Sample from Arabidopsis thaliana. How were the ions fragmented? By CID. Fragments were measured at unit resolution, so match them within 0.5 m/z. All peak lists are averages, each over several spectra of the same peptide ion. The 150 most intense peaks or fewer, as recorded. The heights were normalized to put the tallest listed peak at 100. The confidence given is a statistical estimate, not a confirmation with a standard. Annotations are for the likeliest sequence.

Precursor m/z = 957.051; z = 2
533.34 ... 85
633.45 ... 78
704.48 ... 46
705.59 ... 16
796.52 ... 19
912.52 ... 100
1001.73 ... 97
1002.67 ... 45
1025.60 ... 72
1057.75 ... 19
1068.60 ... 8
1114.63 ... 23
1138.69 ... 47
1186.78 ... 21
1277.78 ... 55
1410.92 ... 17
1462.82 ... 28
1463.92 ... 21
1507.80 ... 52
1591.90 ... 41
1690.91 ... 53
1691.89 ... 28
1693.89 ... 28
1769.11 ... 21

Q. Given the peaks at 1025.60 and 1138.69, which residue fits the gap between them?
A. Gap: 113.09 | Match: leucine or isoleucine (L/I) | Residue mass: 113.08

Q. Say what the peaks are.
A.
mz,ion
912.52,y5
1025.60,y6
1138.69,y7
633.45,b3
704.48,b4
1001.73,b7
1277.78,b9
1462.82,b11
1002.67,b7 13C
1463.92,b11 13C

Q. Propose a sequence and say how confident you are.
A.
  [+304.2054]-QAEAALIEFQGK[+304.2054] - almost certain

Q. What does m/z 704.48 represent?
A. That peak, m/z 704.48, is b4: the first 4 residues (QAEA), charge 1+.

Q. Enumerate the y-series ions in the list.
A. y5, y6 and y7.

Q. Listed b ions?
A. b3, b4, b7, b9 and b11.